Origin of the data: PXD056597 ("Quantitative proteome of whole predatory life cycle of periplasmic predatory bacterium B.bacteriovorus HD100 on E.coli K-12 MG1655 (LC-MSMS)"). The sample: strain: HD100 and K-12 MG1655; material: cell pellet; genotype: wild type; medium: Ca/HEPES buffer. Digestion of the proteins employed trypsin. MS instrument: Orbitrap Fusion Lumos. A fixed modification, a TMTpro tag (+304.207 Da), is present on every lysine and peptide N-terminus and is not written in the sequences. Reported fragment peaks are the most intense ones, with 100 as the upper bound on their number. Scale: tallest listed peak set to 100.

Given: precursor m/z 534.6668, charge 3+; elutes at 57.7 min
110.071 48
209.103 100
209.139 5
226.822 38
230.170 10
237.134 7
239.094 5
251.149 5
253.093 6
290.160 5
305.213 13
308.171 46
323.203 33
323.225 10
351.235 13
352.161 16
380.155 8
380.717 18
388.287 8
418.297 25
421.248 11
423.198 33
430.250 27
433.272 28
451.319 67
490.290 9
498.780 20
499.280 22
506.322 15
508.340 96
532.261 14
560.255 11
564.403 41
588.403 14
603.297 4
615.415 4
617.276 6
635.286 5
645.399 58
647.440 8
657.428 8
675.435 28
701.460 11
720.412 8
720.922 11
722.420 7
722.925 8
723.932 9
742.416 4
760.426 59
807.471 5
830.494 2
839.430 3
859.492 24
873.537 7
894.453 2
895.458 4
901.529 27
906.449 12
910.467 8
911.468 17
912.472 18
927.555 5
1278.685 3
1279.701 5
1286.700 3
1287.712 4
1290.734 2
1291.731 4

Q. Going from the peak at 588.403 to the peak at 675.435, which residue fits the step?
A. Measured gap 87.032 versus residue mass 87.032: a match to serine (S).

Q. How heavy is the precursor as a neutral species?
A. Result 1600.979 Da; calc: (m/z − 1.00728) × 3.

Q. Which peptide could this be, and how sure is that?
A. IIGSPEHLK, 99%

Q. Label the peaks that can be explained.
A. 110.07 imm. H; 305.21 intact tag; 351.24 y3²⁺; 418.30 b1; 451.32 y1; 499.28 y6-NH3²⁺; 564.40 y2; 588.40 b3; 647.44 a4; 657.43 b4-H2O; 675.44 b4; 701.46 y3; 873.54 a6; 901.53 b6; 927.56 y5

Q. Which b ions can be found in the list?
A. b1, b3, b4 and b6.

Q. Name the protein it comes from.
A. beta-N-acetylhexosaminidase (bglX2, Q6MRE1), residues 345 to 353.